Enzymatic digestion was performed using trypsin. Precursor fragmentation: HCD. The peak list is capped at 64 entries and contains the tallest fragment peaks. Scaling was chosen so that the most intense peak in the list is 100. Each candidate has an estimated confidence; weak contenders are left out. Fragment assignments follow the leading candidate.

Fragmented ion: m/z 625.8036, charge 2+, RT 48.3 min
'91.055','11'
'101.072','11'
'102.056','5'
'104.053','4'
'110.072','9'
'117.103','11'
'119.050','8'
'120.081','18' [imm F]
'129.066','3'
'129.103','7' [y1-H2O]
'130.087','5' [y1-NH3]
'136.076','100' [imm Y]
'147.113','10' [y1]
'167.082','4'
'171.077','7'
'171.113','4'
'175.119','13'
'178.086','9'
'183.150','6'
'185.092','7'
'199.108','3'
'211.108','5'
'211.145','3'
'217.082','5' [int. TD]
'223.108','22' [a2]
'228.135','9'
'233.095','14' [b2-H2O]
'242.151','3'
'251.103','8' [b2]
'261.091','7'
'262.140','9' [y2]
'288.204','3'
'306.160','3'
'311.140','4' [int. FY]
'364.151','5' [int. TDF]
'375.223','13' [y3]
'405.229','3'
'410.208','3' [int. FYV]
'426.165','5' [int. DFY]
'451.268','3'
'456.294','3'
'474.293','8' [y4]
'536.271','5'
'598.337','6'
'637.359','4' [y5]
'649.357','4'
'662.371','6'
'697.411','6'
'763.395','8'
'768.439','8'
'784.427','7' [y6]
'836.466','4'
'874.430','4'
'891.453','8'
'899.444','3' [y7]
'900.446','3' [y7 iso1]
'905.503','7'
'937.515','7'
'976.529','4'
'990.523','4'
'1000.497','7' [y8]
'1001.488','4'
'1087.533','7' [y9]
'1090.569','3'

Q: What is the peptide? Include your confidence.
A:
1. YSTDFYVLDK - 99%
Probable second peptide in the scan: VQQTDSQNAHAVFYLR, 3+, precursor 626.32. Ions: y1 (175.119), b2 (228.135), y2 (288.204), y3 (451.268), y4 (598.337), y6 (768.439), y7 (905.503)